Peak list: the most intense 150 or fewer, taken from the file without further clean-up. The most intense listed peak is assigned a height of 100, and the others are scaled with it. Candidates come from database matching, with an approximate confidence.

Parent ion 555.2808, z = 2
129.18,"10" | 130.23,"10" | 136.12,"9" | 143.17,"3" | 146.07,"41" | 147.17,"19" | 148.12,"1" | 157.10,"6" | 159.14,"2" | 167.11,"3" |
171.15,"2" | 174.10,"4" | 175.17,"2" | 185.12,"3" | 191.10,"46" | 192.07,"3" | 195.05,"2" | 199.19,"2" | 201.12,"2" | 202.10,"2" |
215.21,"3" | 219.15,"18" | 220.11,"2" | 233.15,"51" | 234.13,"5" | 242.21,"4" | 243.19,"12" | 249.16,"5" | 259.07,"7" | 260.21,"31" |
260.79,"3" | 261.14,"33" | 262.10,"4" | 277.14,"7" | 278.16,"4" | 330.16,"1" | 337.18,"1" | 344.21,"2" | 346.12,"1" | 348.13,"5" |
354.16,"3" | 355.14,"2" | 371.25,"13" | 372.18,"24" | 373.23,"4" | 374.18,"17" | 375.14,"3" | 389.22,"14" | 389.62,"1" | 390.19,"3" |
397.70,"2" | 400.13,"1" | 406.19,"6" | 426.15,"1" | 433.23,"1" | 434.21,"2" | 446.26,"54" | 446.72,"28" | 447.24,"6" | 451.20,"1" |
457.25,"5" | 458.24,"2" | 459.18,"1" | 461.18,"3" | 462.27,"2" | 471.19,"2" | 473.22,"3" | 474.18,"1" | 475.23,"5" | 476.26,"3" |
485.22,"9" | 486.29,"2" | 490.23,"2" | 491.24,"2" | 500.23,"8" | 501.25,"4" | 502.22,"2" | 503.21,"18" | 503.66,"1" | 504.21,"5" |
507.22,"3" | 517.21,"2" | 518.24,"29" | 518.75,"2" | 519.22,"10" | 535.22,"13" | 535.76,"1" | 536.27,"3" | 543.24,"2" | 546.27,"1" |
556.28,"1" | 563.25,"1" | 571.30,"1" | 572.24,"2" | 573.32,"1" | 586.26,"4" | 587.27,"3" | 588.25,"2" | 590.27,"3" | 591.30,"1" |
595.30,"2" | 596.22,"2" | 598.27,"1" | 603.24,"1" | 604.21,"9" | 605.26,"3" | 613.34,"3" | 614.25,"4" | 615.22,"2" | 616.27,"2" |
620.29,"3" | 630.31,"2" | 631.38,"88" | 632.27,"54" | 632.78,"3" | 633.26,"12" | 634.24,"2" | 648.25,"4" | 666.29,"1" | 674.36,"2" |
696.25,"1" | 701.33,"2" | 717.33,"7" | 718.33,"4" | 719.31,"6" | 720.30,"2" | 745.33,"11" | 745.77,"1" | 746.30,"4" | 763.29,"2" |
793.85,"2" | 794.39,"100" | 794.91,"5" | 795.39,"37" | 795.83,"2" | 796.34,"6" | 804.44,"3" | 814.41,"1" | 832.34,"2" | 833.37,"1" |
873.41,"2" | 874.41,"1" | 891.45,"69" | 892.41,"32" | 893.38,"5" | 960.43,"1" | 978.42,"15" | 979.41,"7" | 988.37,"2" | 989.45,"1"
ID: MSPYLEELK
Probability correct: 99%
Could also be: -
Mods: none
Elemental formula: C50H80N10O16S
Theoretical neutral mass: 1108.5474 Da
Error: -0.4 ppm
Intensity explained: 47%
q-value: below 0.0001
Observed mass: 1108.547 Da
Peaks accounted for:
260.21  y2+ +LK
389.22  y3+ +E
518.24  y4+ +E
631.38  y5+ +L
794.39  y6+ +Y
891.45  y7+ +P
446.26  y7++
978.42  y8+ +S
219.15  b2+ +MS
129.18  y1-H2O+
242.21  y2-H2O+
243.19  y2-NH3+
371.25  y3-H2O+
372.18  y3-NH3+
500.23  y4-H2O+
613.34  y5-H2O+
873.41  y7-H2O+
201.12  b2-H2O+
461.18  b4-H2O+
191.10  a2+
136.12  immonium Y
373.23  y3-NH3+ iso1
892.41  y7+ iso1
979.41  y8+ iso1

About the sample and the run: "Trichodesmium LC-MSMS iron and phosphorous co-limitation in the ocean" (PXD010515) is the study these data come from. The biological source of the sample is Trichodesmium erythraeum IMS101. Conditions of this sample: strain: IMS101. For digestion, trypsin was used. Mass spectrometer: Orbitrap Fusion. MS2 resolution: low (0.5 m/z tolerance).